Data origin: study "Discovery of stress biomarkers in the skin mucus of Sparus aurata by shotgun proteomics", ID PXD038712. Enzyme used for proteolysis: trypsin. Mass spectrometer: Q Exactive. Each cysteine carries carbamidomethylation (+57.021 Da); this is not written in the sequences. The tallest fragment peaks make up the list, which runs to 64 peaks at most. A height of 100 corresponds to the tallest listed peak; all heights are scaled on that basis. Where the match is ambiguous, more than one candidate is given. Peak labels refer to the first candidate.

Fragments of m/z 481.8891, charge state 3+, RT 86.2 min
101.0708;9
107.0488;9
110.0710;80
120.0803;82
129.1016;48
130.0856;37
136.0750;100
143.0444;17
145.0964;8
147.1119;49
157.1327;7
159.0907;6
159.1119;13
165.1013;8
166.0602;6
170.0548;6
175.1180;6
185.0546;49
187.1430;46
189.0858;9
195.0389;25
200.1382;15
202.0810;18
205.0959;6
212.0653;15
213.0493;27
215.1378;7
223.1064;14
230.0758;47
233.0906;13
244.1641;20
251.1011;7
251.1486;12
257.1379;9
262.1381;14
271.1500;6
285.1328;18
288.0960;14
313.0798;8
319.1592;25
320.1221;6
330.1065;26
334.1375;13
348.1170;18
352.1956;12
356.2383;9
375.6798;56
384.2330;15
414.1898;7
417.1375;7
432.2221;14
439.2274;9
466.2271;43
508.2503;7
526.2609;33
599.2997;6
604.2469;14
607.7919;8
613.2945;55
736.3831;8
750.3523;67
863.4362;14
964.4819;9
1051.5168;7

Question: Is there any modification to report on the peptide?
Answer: No modification to report.

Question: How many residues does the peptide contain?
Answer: Residues: 12.

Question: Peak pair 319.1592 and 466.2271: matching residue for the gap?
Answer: Observed difference: 147.0679. Matching residue: phenylalanine (F). Residue mass: 147.0684.

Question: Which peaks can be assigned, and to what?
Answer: 110.07 -> Imm-H, 120.08 -> Imm-F, 129.10 -> y1-H2O+, 130.09 -> y1-NH3+, 136.08 -> Imm-Y, 147.11 -> y1+, 187.14 -> TI-CO internal, 189.09 -> ST internal, 202.08 -> a2+, 205.10 -> FG internal, 212.07 -> b2-H2O+, 213.05 -> b2-NH3+, 215.14 -> TI internal, 223.11 -> YS-CO internal, 230.08 -> b2+, 233.09 -> YS-H2O internal, 251.10 -> YS internal, 251.15 -> IH internal, 257.14 -> HF-CO internal, 262.14 -> y2+, 285.13 -> HF internal, 319.16 -> y3+, 320.12 -> FGD internal, 352.20 -> TIH internal, 375.68 -> y6++, 432.22 -> y7++, 439.23 -> STIH internal, 466.23 -> y4+, 526.26 -> y9++, 607.79 -> y10++, 613.29 -> y5+, 750.35 -> y6+, 863.44 -> y7+, 964.48 -> y8+, 1051.52 -> y9+

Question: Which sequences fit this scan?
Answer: DNYSTIHFFGDK [almost certain, 99%]

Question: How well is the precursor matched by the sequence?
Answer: Against the calculated m/z of 481.8895, the error is -0.8 ppm.

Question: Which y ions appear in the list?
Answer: y1, y2, y3, y4, y5, y6, y7, y8, y9 and y10.